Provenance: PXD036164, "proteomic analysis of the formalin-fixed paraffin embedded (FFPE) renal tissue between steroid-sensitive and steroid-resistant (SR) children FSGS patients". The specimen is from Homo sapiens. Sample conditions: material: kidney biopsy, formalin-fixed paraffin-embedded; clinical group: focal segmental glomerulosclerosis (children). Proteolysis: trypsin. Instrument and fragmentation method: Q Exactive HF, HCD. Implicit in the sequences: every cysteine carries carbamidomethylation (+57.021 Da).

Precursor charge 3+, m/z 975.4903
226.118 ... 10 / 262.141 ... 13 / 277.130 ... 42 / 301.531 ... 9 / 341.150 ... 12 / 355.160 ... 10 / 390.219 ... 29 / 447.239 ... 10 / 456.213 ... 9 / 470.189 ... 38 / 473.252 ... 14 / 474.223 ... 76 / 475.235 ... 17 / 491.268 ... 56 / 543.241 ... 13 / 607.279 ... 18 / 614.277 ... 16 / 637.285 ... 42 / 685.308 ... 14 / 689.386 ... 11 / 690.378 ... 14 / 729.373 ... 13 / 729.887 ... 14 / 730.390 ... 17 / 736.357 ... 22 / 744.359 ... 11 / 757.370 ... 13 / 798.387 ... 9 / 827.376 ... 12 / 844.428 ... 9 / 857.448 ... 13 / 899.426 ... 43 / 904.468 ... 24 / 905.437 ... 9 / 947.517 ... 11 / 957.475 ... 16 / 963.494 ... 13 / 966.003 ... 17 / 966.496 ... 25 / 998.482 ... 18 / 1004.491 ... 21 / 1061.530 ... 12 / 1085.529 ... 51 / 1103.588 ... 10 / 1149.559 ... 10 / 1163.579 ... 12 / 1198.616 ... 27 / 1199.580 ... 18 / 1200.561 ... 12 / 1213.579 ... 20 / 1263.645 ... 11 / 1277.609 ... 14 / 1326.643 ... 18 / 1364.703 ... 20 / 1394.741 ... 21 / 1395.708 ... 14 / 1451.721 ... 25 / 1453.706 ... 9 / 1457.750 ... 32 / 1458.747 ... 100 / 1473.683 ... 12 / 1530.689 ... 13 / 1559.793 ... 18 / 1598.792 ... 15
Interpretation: DPQEPIM[+15.9949]KEEIFGPVLSVYVYPDDK
P(correct): 0.99
Modifications: oxidation on M7; Theoretical neutral mass: 2923.4201 Da; Mass error: +9.9 ppm; Share of listed intensity explained: 39%; Backbone bonds with an ion: 15 of 24; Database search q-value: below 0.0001; Protein's organism: Homo sapiens; Stretches of unproven order: D1-Q3, P5-M7, K8-E10, P14-V15, P22-D23, D24-K25
Annotated peaks: y2 262.141, y4 474.223, y5 637.285, y6 736.357, y7 899.426, y8 998.482, y9 1085.529, y10 1198.616, y12 1394.741, y13 1451.721, y14 1598.792, b3 341.150, b4 470.189, b7 827.376, b10^2 607.279, b11 1326.643, b12 1473.683, b13 1530.689, y4-H2O 456.213, b18-H2O^2 1004.491